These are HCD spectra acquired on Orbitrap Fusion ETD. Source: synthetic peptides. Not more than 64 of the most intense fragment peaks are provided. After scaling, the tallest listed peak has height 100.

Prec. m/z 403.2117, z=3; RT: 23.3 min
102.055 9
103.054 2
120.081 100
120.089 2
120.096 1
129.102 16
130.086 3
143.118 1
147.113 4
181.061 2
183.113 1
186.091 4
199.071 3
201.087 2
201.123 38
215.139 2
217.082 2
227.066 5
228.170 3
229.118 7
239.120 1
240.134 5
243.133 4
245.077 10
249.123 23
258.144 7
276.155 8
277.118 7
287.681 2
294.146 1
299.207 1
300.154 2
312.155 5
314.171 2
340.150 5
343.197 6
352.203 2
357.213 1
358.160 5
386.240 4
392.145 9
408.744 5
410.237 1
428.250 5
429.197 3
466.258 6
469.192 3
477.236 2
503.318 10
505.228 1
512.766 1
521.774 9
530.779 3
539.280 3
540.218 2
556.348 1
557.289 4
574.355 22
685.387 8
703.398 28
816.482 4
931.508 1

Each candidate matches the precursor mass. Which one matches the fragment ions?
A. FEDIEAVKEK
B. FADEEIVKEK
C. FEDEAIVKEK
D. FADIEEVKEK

A fits best.

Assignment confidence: confident, 99%
Peaks accounted for:
147.11  y1+
276.16  y2+
503.32  y4+
574.36  y5+
287.68  y5++
703.40  y6+
352.20  y6++
816.48  y7+
408.74  y7++
931.51  y8+
466.26  y8++
530.78  y9++
277.12  b2+
392.15  b3+
505.23  b4+
129.10  y1-H2O+
130.09  y1-NH3+
258.14  y2-H2O+
386.24  y3-H2O+
556.35  y5-H2O+
685.39  y6-H2O+
343.20  y6-H2O++
521.77  y9-H2O++
249.12  a2+
477.24  a4+
201.09  int(EA)
201.12  int(DI-CO)
215.14  int(IE-CO)
217.08  int(ED-CO)
227.07  int(ED-H2O)
228.17  int(VK)
229.12  int(DI)
243.13  int(IE)
245.08  int(ED)
299.21  int(AVK)
300.15  int(EAV)
314.17  int(IEA)
340.15  int(EDI-H2O)
357.21  int(VKE)
358.16  int(EDI)
428.25  int(EAVK)
429.20  int(DIEA)
102.06  imm E
120.08  imm F